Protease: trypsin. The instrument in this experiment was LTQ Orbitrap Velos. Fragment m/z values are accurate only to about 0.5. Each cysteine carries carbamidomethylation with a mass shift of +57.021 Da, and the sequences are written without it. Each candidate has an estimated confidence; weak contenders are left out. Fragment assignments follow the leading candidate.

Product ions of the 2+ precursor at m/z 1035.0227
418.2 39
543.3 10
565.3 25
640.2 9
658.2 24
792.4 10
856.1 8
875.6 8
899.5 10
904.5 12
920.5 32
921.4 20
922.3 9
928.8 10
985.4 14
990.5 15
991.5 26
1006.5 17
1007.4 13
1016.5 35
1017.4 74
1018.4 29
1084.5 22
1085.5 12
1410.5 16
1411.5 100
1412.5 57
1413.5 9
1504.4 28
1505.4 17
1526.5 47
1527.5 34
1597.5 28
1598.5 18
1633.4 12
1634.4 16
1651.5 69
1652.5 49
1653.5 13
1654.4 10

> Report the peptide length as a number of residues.
A total of 19 residues.

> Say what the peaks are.
418.2 → y4
565.3 → y5 +F
792.4 → y7 +NL
1084.5 → y9 +YE
1411.5 → y12 +PTE
1526.5 → y13 +D
1597.5 → y14 +A
899.5 → y16++ +SL
543.3 → b6
658.2 → b7 +D
985.4 → b10 +PTE
1504.4 → b14
1651.5 → b15 +F
990.5 → y18-H2O++
640.2 → b7-H2O
1633.4 → b15-H2O
1634.4 → b15-NH3
856.1 → b9 or y15++
1085.5 → y9 iso1
1412.5 → y12 iso1
1505.4 → b14 iso1
1527.5 → y13 iso1
1598.5 → y14 iso1
1652.5 → b15 iso1

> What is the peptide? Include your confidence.
AAESLADPTEYENLFPGLK(+4)
Reliability: high, 99%

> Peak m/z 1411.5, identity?
Identity of m/z 1411.5: y12 - the last 12 residues (PTEYENLFPGLK), charge 1+.

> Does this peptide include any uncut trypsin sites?
Count: 0.

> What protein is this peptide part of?
Coatomer subunit beta' (COPB2, P35606), residues 784 to 802.